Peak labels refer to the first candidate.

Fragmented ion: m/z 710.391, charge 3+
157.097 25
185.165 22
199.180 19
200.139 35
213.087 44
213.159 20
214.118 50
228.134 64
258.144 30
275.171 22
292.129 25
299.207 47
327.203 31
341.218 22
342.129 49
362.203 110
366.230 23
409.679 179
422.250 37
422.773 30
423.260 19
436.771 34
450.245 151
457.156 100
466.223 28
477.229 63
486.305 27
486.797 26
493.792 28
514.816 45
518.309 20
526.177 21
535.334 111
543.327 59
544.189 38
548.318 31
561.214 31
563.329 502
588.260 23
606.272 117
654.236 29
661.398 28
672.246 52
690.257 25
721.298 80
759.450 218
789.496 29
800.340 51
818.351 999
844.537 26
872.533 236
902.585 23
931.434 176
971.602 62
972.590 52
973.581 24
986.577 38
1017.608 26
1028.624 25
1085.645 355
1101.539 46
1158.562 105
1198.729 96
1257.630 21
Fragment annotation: 275.171 -> y_2 +QK, 362.203 -> y_3 +S, 477.229 -> y_4 +D, 606.272 -> y_5 +E, 721.298 -> y_6 +D, 818.351 -> y_7 +P, 409.679 -> y_7^2+, 931.434 -> y_8 +I, 466.223 -> y_8^2+, 1101.539 -> y_10 +GI, 1158.562 -> y_11 +G, 1257.630 -> y_12 +V, 450.245 -> b_5, 563.329 -> b_6 +I, 759.450 -> b_8 +PV, 872.533 -> b_9 +I, 436.771 -> b_9^2+, 971.602 -> b_10 +V, 486.305 -> b_10^2+, 1028.624 -> b_11 +G, 514.816 -> b_11^2+, 1085.645 -> b_12 +G, 543.327 -> b_12^2+, 1198.729 -> b_13 +I, 258.144 -> y_2-NH3, 588.260 -> y_5-H2O, 800.340 -> y_7-H2O, 422.250 -> a_5, 535.334 -> a_6, 844.537 -> a_9, 157.097 -> internal VG, 185.165 -> internal VI-CO, 213.087 -> internal PD, 213.159 -> internal VI, 214.118 -> internal VGG, 228.134 -> internal GGI, 327.203 -> internal IVGG, 341.218 -> internal GGII, 342.129 -> internal PDE, 457.156 -> internal PDED, 544.189 -> internal PDEDS, 672.246 -> internal PDEDSQ
Peptide call: AGLAHIPVIVGGIIPDEDSQK [very high]
Modifications: none | Theoretical neutral mass: 2128.1528 Da | Cleavages seen: 14 of 20 | Species: Ruegeria pomeroyi

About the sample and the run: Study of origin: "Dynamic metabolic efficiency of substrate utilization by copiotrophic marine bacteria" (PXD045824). Organisms in this study: Alteromonas macleodii and Ruegeria pomeroyi DSS-3. Protein extracts, tryptic digest; trap and C18 Reprosil-Gold nanoLC column, 190 min formic acid/acetonitrile gradient; Orbitrap Fusion, orbitrap MS1 at 240000 resolution, data-dependent ion-trap MS/MS, label-free. Conditions of this sample: strain: DSS-3; material: cells; medium: acetate. The enzyme used for digestion was trypsin. Mass spectrometer used: Orbitrap Fusion.